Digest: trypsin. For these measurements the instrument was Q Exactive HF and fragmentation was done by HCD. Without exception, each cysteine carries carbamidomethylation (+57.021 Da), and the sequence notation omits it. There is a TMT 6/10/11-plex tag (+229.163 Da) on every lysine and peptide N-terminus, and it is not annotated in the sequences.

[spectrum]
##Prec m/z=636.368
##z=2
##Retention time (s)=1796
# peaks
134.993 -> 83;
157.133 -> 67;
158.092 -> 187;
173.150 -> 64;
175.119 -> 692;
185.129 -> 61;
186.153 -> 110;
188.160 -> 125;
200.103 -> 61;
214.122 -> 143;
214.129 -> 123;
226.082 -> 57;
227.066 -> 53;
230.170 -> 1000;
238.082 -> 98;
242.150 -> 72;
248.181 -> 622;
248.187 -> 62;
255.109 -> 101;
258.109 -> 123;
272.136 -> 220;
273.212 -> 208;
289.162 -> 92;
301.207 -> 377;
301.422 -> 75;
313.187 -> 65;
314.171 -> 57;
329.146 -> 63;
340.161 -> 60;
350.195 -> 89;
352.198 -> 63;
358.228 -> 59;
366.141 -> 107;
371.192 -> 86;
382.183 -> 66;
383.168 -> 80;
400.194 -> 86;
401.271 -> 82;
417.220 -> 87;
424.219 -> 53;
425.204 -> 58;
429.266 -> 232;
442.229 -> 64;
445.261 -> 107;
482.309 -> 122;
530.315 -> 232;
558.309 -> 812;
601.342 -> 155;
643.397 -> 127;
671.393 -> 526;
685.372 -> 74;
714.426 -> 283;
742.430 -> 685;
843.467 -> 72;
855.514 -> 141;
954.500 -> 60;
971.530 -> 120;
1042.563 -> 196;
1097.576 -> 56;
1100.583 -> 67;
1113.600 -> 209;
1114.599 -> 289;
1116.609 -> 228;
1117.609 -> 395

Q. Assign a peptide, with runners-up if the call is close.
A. AQEIALQNR
Reliability: almost certain

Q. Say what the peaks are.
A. 175.12 = y1 +R; 289.16 = y2 +N; 417.22 = y3 +Q; 601.34 = y5 +AL; 714.43 = y6 +I; 843.47 = y7 +E; 971.53 = y8 +Q; 301.21 = b1 +A; 429.27 = b2 +Q; 558.31 = b3 +E; 671.39 = b4 +I; 742.43 = b5 +A; 855.51 = b6 +L; 158.09 = y1-NH3; 272.14 = y2-NH3; 400.19 = y3-NH3; 954.50 = y8-NH3; 273.21 = a1; 401.27 = a2; 643.40 = a4; 157.13 = internal IA-CO; 185.13 = internal IA; 242.15 = internal LQ; 258.11 = internal QE; 313.19 = internal ALQ; 314.17 = internal EIA; 371.19 = internal QEI; 442.23 = internal QEIA; 230.17 = cleaved tag

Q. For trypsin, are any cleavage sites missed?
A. No missed cleavages.

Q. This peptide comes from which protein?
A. Methylcrotonoyl-CoA carboxylase beta chain, mitochondrial (Mccc2, Q3ULD5), residues 156 to 164.

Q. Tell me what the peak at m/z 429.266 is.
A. mz=429.266; ion=b2; description=the first 2 residues (AQ), charge 1+

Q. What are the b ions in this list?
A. b1, b2, b3, b4, b5 and b6.